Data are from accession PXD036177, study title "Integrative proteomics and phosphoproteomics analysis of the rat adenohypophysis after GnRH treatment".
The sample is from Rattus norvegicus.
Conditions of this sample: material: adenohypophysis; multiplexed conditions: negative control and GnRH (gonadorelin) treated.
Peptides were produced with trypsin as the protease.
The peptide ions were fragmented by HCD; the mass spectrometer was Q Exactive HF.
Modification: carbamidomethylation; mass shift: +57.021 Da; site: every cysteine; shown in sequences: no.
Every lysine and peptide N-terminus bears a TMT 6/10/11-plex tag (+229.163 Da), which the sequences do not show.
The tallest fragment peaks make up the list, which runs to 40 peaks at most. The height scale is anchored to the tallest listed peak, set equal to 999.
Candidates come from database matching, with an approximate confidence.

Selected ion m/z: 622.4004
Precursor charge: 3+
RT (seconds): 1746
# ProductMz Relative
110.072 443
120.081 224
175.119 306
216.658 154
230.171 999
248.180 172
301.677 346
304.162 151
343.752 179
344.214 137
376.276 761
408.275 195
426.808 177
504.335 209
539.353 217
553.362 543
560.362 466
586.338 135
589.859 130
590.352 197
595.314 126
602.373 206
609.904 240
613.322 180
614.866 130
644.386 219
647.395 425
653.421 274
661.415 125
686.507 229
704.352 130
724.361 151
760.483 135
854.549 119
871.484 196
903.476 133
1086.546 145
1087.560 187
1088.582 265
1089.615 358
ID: VKPPPQISPSK, 99%
PTMs: only the fixed ones; Molecular formula: C78[13C]12H152N17[15N]3O21; Monoisotopic mass: 1864.1755 Da; Mass error: +2.1 ppm; Explained intensity: 42%; Bonds covered: 5 of 10; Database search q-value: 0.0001; Precursor neutral mass: 1864.179 Da; Stretches of unproven order: V1-K2, P3-Q6, P9-S10
Annotation: y1 at 376.276, y3 at 560.362, y4 at 647.395, y5 at 760.483, y9²⁺ at 590.352, b2²⁺ at 343.752, b6²⁺ at 553.362, b7²⁺ at 609.904, b8²⁺ at 653.421, intact tag at 230.171